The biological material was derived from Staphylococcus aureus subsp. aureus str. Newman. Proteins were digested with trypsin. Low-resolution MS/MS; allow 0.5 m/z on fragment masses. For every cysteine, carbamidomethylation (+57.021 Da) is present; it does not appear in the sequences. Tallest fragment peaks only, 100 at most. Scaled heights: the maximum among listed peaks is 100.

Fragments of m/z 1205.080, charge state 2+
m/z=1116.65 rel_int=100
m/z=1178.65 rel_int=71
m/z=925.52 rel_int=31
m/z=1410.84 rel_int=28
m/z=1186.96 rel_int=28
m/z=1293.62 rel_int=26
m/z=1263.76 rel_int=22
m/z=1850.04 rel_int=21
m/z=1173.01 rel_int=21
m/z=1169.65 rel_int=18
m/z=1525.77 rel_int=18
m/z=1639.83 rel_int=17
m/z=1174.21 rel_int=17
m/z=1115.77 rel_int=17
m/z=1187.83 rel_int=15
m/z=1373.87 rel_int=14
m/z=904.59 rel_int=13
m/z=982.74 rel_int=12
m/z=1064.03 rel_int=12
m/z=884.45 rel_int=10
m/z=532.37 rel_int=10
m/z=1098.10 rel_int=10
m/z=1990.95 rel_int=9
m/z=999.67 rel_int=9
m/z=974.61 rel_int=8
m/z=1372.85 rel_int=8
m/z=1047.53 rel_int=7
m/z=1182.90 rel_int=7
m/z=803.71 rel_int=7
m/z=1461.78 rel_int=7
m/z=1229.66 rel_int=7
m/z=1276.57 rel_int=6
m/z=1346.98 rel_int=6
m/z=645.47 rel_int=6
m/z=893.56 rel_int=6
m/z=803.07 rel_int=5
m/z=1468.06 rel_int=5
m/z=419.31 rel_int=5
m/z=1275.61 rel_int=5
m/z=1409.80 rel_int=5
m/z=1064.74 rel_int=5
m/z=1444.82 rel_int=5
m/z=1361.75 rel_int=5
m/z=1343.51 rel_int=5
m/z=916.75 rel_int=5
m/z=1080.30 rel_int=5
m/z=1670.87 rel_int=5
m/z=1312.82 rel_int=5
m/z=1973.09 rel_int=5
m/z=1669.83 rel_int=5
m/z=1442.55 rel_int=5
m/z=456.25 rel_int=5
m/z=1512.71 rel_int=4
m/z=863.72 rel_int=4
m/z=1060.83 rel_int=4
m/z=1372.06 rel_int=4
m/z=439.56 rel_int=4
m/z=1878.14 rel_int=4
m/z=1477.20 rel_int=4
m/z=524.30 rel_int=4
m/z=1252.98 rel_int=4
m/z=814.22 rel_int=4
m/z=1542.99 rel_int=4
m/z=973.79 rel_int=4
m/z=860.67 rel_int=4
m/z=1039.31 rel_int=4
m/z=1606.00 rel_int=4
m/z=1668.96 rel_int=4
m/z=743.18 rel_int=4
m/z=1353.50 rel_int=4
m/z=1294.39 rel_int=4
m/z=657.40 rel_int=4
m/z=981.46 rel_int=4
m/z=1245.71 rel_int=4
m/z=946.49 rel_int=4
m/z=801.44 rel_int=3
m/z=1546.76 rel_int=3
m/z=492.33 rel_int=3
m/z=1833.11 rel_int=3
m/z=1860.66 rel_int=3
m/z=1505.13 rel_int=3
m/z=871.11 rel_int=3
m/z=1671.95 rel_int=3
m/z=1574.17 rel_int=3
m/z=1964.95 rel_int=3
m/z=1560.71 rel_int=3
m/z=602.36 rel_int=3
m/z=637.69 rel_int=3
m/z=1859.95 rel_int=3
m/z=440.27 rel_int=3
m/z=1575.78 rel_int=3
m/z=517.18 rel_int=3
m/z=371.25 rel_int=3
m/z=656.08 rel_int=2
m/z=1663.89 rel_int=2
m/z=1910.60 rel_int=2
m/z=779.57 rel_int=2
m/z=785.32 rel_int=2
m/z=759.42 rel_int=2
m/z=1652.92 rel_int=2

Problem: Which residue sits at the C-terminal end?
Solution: Arginine (R).

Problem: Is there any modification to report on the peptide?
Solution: Yes. What should be reported: oxidation on M11 and a heavy SILAC label on R21.

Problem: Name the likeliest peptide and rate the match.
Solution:
  ITTEDPLNDFM[+15.9949]PDTGTIIAYR[+10.0083] - 99%

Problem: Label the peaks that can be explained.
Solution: y10 at 1116.65 | y16++ at 925.52 | y12 at 1410.84 | b11 at 1293.62 | y11 at 1263.76 | y16 at 1850.04 | y13 at 1525.77 | y14 at 1639.83 | y8 at 904.59 | b8 at 884.45 | y4 at 532.37 | y19++ at 1098.10 | b18 at 1990.95 | b9 at 999.67 | y18++ at 1047.53 | b11-NH3 at 1276.57 | y5 at 645.47 | y3 at 419.31 | b11-H2O at 1275.61 | b18-H2O at 1973.09 | b6 at 657.40 | b9-H2O at 981.46 | y11-H2O at 1245.71 | y17 at 1964.95 | b17-H2O at 1859.95 | b15 at 1663.89

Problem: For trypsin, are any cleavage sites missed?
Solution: Zero.

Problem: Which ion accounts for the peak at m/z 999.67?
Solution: Peak m/z 999.67 -> b9: the first 9 residues (ITTEDPLND), charge 1+.